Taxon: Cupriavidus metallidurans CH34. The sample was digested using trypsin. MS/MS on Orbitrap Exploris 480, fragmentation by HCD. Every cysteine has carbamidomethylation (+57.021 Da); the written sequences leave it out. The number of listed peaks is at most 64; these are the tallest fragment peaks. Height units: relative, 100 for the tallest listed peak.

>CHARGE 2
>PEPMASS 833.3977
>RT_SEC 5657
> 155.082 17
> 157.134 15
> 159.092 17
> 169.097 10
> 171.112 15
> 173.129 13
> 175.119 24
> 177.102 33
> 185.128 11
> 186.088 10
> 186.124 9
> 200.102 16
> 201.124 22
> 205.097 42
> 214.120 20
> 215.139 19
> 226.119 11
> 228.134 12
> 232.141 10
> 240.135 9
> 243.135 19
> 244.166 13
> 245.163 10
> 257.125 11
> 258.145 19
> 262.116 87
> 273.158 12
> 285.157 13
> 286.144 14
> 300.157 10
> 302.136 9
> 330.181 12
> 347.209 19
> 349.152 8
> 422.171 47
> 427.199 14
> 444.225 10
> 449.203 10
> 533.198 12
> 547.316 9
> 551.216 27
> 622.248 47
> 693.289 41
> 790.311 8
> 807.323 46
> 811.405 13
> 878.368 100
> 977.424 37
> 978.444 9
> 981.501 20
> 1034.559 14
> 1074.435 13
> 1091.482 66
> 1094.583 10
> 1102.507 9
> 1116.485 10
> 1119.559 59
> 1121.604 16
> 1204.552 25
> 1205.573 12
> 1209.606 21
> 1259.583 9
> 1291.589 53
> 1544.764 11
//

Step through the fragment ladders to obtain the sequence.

With a charge of 2+, the precursor at m/z 833.3977 amounts to 1664.781 Da as a neutral molecule.

For the y series, read from the C-terminus and start from water plus a proton (19.018):
y 422.171: +403.153 = an unassigned stretch
y 551.216: +129.045 = E
y 622.248: +71.032 = A
y 693.289: +71.041 = A
y 807.323: +114.034 = N
y 878.368: +71.045 = A
y 977.424: +99.056 = V
y 1091.482: +114.058 = N
y 1204.552: +113.070 = L/I
y 1291.589: +87.037 = S
From the last y ion up to MH+: 374.20 = an unassigned stretch

b series (read from the N-terminus; start 1.007, a proton):
b2 205.097: +204.090 = a gap that may be F + G (this step gives no order)
b3 262.116: +57.019 = G

Given the precursor mass, the b ion at 262.116 and the y ion at 1291.589 break bonds that are 113.09 apart: L/I

What the steps support is (204.090 Da)GLSLNVANAAE(403.153 Da); they leave the rest open. L is written for L/I.

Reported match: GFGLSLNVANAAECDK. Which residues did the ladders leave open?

Gap 204.090 -> GF (204.090)
Gap 403.153 -> C(cam)DK (403.153)
Calculated mass 1664.783 Da; observed 1664.781 Da.

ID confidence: 99%
Interpreted peaks:
- y3, 422.171
- y4, 551.216
- y5, 622.248
- y6, 693.289
- y7, 807.323
- y8, 878.368
- y9, 977.424
- y10, 1091.482
- y11, 1204.552
- y12, 1291.589
- b2, 205.097
- b3, 262.116
- y4-18, 533.198
- y7-17, 790.311
- y10-17, 1074.435
- b5-18, 444.225
- a2, 177.102
- internal-GL, 171.112
- internal-LS-28, 173.129
- internal-AN, 186.088
- internal-NV-28, 186.124
- internal-LS, 201.124
- internal-NV, 214.120
- internal-LN, 228.134
- internal-GLS-18, 240.135
- internal-ANA, 257.125
- internal-GLS, 258.145
- internal-NVA, 285.157